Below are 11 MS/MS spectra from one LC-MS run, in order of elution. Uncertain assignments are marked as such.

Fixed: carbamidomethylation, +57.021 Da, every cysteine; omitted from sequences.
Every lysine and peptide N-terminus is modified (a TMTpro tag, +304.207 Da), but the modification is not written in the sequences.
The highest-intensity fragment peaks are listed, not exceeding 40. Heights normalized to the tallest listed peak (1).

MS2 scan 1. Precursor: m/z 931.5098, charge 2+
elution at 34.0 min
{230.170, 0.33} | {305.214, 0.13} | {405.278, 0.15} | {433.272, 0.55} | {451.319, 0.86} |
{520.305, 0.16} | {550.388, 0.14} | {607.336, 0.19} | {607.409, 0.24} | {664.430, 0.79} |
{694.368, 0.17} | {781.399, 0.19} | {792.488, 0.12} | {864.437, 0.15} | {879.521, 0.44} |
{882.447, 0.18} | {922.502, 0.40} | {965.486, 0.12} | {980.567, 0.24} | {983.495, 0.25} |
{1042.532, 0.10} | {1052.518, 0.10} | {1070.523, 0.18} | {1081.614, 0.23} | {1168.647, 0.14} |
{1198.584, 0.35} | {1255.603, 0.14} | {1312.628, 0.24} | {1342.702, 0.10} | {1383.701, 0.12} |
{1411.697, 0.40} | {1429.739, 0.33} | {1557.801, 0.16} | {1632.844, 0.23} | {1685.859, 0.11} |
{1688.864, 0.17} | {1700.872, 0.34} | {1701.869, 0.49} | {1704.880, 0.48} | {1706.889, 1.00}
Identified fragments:
tag ion	305.21
a1	405.28
b1	433.27
y1	451.32
b2	520.31
y2	550.39
b3	607.34
y3	607.41
y4	664.43
b4	694.37
b5	781.40
y5	792.49
b6-H2O	864.44
y6	879.52
b6	882.45
precursor-H2O++	922.50
b7-H2O	965.49
y7	980.57
b7	983.50
a8	1042.53
b8-H2O	1052.52
b8	1070.52
y8	1081.61
y9	1168.65
b9	1198.58
b10	1255.60
b11	1312.63
y11	1342.70
a12	1383.70
b12	1411.70
y12	1429.74
Top hit: QSSSSTTSQGGVK
ID confidence: near certain, 99%
Precursor error: +0.7 ppm
Measured neutral mass: 1861.005 Da

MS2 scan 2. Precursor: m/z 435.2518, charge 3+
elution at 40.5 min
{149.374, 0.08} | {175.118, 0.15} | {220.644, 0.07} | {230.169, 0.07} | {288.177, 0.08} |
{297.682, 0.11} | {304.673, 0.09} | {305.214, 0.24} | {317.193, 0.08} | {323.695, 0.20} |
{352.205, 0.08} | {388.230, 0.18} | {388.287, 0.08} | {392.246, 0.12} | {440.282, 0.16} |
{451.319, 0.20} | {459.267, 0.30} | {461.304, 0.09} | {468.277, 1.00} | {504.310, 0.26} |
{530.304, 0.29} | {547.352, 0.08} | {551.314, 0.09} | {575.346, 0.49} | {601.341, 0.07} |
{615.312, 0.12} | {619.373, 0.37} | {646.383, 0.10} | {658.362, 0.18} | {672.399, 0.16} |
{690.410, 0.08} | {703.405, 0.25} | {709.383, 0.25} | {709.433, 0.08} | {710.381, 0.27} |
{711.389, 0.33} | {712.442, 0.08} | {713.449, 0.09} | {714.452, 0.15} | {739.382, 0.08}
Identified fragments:
y1	175.12
tag ion	305.21
y3	317.19
y4	388.23
y5	459.27
b3	504.31
y6	530.30
a4	547.35
b4	575.35
y7	601.34
b5	646.38
y8	658.36
b6	703.41
Top hit: AAGAAGAAAAAAR
ID confidence: near certain, 99%
Precursor error: +0.5 ppm
Measured neutral mass: 1302.734 Da

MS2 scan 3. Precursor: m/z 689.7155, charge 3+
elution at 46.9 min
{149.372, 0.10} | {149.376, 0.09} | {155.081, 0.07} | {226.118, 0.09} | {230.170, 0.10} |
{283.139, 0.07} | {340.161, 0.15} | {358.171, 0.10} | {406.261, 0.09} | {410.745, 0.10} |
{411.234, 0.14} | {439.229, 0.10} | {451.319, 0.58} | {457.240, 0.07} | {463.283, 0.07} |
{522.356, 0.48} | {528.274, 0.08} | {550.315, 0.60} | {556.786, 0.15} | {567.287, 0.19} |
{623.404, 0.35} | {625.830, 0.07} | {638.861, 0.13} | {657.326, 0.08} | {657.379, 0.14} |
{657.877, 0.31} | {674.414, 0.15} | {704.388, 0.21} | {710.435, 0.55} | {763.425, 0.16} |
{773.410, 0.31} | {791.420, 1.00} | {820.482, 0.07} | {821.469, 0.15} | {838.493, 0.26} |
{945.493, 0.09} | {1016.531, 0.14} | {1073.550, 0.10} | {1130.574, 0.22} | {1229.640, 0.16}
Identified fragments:
internal PG	155.08
internal PGA	226.12
internal PGAG	283.14
internal PGAGG	340.16
b1	406.26
y5-H2O++	410.75
y5-NH3++	411.23
internal PGAGGV	439.23
y1	451.32
b2	463.28
y2	522.36
b3	550.32
y3	623.40
y11++	638.86
b5	704.39
y4	710.44
a6	763.43
b6-H2O	773.41
b6	791.42
y5-H2O	820.48
y5-NH3	821.47
y5	838.49
b8	945.49
b9	1016.53
b10	1073.55
b11	1130.57
b12	1229.64
Top hit: TGSPGSPGAGGVQSTAK
ID confidence: near certain, 99%
Precursor error: -0.3 ppm
Measured neutral mass: 2066.125 Da

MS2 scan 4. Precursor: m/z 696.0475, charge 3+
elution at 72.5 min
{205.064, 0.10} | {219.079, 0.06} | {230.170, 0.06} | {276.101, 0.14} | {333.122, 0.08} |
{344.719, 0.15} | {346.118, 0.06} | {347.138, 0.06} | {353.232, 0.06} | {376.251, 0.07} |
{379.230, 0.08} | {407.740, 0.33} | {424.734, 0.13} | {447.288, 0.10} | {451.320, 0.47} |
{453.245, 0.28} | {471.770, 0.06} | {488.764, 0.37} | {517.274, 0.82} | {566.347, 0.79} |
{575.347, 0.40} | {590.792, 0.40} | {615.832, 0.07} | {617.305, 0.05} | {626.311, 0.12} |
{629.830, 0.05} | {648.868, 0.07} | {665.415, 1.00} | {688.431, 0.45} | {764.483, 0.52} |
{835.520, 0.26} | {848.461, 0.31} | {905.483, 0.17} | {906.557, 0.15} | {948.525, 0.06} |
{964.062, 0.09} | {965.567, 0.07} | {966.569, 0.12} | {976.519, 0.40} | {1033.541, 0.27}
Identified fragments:
internal GM[Oxidation]	205.06
internal M[Oxidation]A	219.08
internal AGM[Oxidation]	276.10
internal GAGM[Oxidation]	333.12
internal CGAG	346.12
internal AGM[Oxidation]A	347.14
b1	376.25
b2	447.29
y1	451.32
y2	566.35
b3	575.35
y3	665.42
b4	688.43
y4	764.48
y5	835.52
b5	848.46
b6	905.48
y6	906.56
a7	948.53
b7	976.52
b8	1033.54
Top hit: AAQLCGAGM[Oxidation]AAVVDK
ID confidence: near certain, 99%
Precursor error: -0.1 ppm
Measured neutral mass: 2085.121 Da

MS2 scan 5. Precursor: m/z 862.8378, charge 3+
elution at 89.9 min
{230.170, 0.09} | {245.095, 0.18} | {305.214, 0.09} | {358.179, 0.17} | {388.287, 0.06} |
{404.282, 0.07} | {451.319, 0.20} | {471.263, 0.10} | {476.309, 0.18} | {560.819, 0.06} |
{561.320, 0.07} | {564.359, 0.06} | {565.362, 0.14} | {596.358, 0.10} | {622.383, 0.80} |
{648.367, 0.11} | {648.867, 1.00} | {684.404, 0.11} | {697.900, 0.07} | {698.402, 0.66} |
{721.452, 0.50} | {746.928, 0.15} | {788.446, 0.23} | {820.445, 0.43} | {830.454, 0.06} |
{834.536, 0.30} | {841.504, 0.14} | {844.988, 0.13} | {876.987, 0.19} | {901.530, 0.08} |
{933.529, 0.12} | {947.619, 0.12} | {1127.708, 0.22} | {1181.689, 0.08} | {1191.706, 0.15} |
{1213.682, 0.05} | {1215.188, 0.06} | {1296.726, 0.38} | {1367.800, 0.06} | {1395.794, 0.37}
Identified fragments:
internal PM[Oxidation]	245.10
tag ion	305.21
internal PM[Oxidation]I	358.18
b1	404.28
y1	451.32
internal PM[Oxidation]IL	471.26
b3++	476.31
y8-CH4SO++	564.36
y2	565.36
y8++	596.36
y3	622.38
b6++	648.87
b7++	698.40
y4	721.45
b8++	746.93
b9++	820.45
y5	834.54
precursor-CH4SO+++	841.50
b10++	876.99
b11++	933.53
y6	947.62
y8-CH4SO	1127.71
y8	1191.71
b6	1296.73
a7	1367.80
b7	1395.79
Top hit: VKDTEDVPM[Oxidation]ILVGNK
ID confidence: near certain, 99%
Precursor error: -0.2 ppm
Measured neutral mass: 2585.492 Da

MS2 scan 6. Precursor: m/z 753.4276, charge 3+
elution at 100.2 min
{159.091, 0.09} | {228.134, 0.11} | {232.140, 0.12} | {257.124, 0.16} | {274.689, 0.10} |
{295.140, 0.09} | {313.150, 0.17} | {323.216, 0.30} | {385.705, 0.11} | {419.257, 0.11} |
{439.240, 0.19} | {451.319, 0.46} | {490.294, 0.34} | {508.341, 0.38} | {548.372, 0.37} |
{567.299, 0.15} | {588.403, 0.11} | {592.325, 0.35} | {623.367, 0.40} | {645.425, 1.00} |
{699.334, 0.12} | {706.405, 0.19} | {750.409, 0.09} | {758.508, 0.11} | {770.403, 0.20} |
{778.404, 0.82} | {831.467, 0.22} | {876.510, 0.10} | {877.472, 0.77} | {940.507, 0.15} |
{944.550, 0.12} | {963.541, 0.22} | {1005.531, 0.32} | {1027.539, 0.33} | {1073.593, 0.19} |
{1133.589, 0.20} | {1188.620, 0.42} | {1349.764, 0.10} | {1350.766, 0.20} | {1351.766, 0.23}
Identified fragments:
y2++	274.69
internal PSQ-H2O	295.14
internal PSQ	313.15
y3++	323.22
b1	419.26
y1	451.32
b2	490.29
y2	548.37
y3	645.43
internal PPFLED	699.33
y4	758.51
b5	831.47
b6	944.55
b7	1073.59
b8	1188.62
Top hit: NAPPFLEDPSQLPPK
ID confidence: near certain, 99%
Precursor error: +0.3 ppm
Measured neutral mass: 2257.261 Da

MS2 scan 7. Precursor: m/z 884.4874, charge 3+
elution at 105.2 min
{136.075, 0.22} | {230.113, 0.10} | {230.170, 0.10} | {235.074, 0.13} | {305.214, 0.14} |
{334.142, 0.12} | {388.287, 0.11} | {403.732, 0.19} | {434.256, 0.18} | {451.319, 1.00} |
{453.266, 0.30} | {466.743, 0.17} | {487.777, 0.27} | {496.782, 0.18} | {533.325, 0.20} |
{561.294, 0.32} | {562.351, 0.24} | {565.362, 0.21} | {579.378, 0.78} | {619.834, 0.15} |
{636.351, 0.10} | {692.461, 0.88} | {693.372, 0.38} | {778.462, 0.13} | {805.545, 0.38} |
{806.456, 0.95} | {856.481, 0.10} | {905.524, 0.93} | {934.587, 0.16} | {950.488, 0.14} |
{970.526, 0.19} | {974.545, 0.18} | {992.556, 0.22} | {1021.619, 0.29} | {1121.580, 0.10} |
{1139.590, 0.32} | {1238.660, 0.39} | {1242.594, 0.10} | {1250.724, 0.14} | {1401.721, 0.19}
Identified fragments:
immonium Y	136.08
internal TQ	230.11
internal SM[Oxidation]	235.07
tag ion	305.21
internal VSM[Oxidation]	334.14
b1	434.26
y1	451.32
y2-NH3	562.35
y2	579.38
b3	636.35
y3	692.46
b4	693.37
a5	778.46
y4	805.55
b5	806.46
b6	905.52
y5	934.59
b7-H2O	974.55
b7	992.56
y6	1021.62
b8-H2O	1121.58
b8	1139.59
b9	1238.66
y8	1250.72
b10	1401.72
Top hit: ETTGIVSM[Oxidation]VYTQSEILQK
ID confidence: near certain, 99%
Precursor error: +0.7 ppm
Measured neutral mass: 2650.440 Da

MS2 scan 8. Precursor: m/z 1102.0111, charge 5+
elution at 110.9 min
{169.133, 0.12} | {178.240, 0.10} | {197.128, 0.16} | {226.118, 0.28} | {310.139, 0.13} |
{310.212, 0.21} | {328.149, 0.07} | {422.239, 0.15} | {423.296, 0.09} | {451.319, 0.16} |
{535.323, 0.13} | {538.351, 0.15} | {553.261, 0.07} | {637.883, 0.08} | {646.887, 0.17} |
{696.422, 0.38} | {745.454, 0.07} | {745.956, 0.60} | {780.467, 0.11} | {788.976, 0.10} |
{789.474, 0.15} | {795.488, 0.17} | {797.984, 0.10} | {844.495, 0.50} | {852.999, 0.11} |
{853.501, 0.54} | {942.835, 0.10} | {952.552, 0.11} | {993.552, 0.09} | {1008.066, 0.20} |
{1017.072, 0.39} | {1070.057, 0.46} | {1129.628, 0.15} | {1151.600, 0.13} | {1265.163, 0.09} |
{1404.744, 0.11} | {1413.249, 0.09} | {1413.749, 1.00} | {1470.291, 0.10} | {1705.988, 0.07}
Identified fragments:
internal PV-CO	169.13
internal PV	197.13
internal QP	226.12
internal PTE-H2O	310.14
internal PVL	310.21
internal PTE	328.15
internal PQPV	422.24
internal PVLI	423.30
y1	451.32
internal PQPVL	535.32
y2	538.35
internal PTEPQ	553.26
b6-H2O++	637.88
b6++	646.89
b7++	696.42
b8++	745.96
b9-H2O++	780.47
b9++	789.47
y5	795.49
b10-H2O++	844.50
b10++	853.50
y21+++	942.84
b12++	952.55
y13++	993.55
b13-H2O++	1008.07
b13++	1017.07
b15++	1129.63
y16++	1151.60
y18++	1265.16
y21-H2O++	1404.74
y21++	1413.75
y22++	1470.29
b10	1705.99
Top hit: KEPEVTVVSQPTEPQPVLIPSININSDSGENKEEIGSLSK
ID confidence: very likely, 90%
Precursor error: -1.0 ppm
Measured neutral mass: 5505.019 Da

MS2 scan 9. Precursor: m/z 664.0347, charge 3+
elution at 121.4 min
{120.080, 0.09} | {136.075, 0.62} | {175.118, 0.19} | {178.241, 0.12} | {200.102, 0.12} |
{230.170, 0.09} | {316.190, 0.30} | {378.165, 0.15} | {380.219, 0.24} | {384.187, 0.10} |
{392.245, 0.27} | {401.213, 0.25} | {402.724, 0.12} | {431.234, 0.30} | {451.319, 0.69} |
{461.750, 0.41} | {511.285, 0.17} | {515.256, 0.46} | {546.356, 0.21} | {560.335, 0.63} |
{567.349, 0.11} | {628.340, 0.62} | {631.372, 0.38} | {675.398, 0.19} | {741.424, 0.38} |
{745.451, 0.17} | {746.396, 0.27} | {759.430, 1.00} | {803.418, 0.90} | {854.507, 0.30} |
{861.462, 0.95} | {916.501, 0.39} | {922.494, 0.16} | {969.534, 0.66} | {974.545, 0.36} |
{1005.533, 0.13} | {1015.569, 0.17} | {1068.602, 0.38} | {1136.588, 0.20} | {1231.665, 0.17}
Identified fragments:
immonium Y	136.08
y1	175.12
internal AQ	200.10
internal YVD	378.17
y3-NH3	384.19
b1	392.25
y3	401.21
y4	515.26
b3	560.34
y5	628.34
b4	631.37
y6	741.42
b5	759.43
y7	854.51
b6	922.49
y8	969.53
y9	1068.60
b8	1136.59
y10	1231.67
Top hit: SPAAQYVDLLLNPER
ID confidence: near certain, 99%
Precursor error: -1.7 ppm
Measured neutral mass: 1989.082 Da

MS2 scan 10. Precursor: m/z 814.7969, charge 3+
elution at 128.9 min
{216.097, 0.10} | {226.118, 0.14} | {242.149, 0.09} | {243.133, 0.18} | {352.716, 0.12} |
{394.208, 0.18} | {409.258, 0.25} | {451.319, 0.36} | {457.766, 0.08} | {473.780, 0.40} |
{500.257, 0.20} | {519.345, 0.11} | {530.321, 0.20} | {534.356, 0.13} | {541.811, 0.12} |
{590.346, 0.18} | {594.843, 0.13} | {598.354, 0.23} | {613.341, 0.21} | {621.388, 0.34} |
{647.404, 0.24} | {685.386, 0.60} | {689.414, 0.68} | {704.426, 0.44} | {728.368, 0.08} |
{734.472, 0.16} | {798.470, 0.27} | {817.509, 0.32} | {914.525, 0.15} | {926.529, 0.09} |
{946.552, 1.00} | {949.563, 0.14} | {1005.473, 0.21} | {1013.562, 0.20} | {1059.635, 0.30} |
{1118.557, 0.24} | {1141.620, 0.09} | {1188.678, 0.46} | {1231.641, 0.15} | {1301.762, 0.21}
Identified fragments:
internal QS	216.10
internal LQ	242.15
internal LE	243.13
y1	451.32
b2	519.35
y2-CH4SO	534.36
y2	598.35
y3-CH4SO	621.39
b3	647.40
y3	685.39
b4	704.43
y4-CH4SO	734.47
y4	798.47
b5	817.51
y5	926.53
b6	946.55
y6-CH4SO	949.56
y6	1013.56
b7	1059.64
y7	1141.62
b8	1188.68
b9	1301.76
Top hit: TLQGLEIELQSQLSM[Oxidation]K
ID confidence: toss-up, 50%
Not ruled out: TIQGLEIELQSQLSM[Oxidation]K, toss-up, 50%
Measured neutral mass: 2441.369 Da

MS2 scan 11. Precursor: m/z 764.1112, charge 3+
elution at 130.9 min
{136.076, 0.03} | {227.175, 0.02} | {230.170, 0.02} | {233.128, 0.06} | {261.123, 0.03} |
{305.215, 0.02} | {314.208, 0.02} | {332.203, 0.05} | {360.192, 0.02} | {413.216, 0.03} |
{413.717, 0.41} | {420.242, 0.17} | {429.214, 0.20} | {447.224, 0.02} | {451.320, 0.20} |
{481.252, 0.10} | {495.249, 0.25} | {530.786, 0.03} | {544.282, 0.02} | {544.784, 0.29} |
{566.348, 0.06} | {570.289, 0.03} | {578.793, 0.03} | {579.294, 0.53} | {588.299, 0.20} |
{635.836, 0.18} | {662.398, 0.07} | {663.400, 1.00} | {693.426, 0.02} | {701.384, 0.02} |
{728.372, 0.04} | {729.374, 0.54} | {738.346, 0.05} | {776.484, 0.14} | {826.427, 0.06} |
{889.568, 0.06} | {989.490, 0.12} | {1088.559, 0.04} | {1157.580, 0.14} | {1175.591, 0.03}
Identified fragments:
immonium Y	136.08
internal LL	227.18
internal PY-CO	233.13
internal PY	261.12
tag ion	305.22
internal SLL	314.21
y3++	332.20
internal PYV	360.19
b1	420.24
internal PYVS	447.22
y1	451.32
y2	566.35
y3	663.40
a4	701.38
b4	729.37
y4	776.48
b5	826.43
y5	889.57
b6	989.49
b7	1088.56
b8-H2O	1157.58
b8	1175.59
Top hit: DPPDPYVSLLLLPDK
ID confidence: near certain, 99%
Precursor error: +0.0 ppm
Measured neutral mass: 2289.312 Da

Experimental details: Source organism: Homo sapiens. Experimental condition: strain: GSC456; material: glioblastoma stem cells; health: glioblastoma; fraction: 04. Proteins were cut into peptides with trypsin. MS instrument: Orbitrap Fusion Lumos | fragmentation: HCD.